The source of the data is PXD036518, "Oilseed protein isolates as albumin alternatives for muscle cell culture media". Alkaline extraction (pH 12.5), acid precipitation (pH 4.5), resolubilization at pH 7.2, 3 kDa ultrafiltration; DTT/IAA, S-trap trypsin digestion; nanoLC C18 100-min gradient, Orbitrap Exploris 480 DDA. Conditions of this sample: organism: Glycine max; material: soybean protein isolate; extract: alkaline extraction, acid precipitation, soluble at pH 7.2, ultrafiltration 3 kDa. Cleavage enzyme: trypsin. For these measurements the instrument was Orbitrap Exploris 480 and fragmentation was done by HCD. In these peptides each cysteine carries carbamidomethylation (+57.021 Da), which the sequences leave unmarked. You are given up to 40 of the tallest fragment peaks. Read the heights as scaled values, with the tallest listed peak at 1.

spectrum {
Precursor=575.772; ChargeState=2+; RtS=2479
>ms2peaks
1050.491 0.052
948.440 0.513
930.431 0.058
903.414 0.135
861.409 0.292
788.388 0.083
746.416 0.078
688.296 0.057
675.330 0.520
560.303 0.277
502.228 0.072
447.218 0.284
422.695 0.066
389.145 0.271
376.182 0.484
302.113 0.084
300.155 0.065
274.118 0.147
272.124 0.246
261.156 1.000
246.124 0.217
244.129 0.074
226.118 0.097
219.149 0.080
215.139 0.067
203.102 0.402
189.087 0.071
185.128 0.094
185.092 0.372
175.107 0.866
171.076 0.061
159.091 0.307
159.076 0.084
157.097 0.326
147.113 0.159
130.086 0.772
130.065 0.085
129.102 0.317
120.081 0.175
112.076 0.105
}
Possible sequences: {"TTSWDLAN[+0.9840]NK": "95%"}
Calculated monoisotopic mass: 1149.5302 Da
Explained intensity: 85%
Bonds covered: 8 of 9
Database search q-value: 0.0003
Source protein: Lectin (LE1, P05046)
Protein positions: 183-192
Protein's organism: Glycine max
Observed mass: 1149.529 Da
Fragment ions: y1-H2O = 129.102; y1-NH3 = 130.086; y1 = 147.113; W immonium = 159.091; internal TS-H2O = 171.076; a2 = 175.107; b2-H2O = 185.092; internal LA = 185.128; internal TS = 189.087; b2 = 203.102; y2-NH3 = 244.129; internal SW-CO = 246.124; y2 = 261.156; b3-H2O = 272.124; internal SW = 274.118; internal DLA = 300.155; internal WD = 302.113; y3 = 376.182; internal SWD = 389.145; y7-NH3 2+ = 422.695; y4 = 447.218; internal SWDL = 502.228; y5 = 560.303; y6 = 675.330; y7 = 861.409; y8-H2O = 930.431; y8 = 948.440